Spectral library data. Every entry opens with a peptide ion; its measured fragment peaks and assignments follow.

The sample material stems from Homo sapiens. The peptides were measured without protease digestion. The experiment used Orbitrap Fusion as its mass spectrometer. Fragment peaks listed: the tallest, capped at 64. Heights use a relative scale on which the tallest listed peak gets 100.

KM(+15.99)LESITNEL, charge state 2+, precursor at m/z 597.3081
86.096 6 immonium L/I
87.055 2 immonium N
102.055 3 immonium E
129.102 2
132.102 3 y1
197.129 3
199.071 1
212.139 2 b2-CH4SO
216.098 4 internal TN
226.082 2 internal NE-H2O
243.134 8 y2-H2O
244.093 4 internal NE
261.127 1 internal M(+15.99)L
261.145 2 y2
276.138 2 b2
312.156 1
328.115 2
345.141 3 internal TNE
375.188 3 y3
389.222 2 b3
390.170 1 internal M(+15.99)LE
395.193 2
413.204 2
459.209 1 y4-NH3
467.240 1 b8²⁺
476.236 5 y4
517.764 2
518.265 5 b4
541.299 1 b5-CH4SO
545.258 1
587.287 2 b5-H2O
605.297 6 b5
626.388 1
654.382 3 b6-CH4SO
676.350 2 y6
690.386 3 a6
700.371 2 b6-H2O
718.381 18 b6
737.419 1
755.429 2 b7-CH4SO
801.418 7 b7-H2O
819.429 11 b7
869.473 3 b8-CH4SO
915.462 4 b8-H2O
916.449 2 b8-NH3
933.472 13 b8
998.515 2 b9-CH4SO
1027.476 1
1044.509 3 b9-H2O
1045.490 3 b9-NH3
1062.515 50 b9
1130.579 2
1158.574 3
1175.584 14
1193.611 100 parent
Assignment confidence: 0.99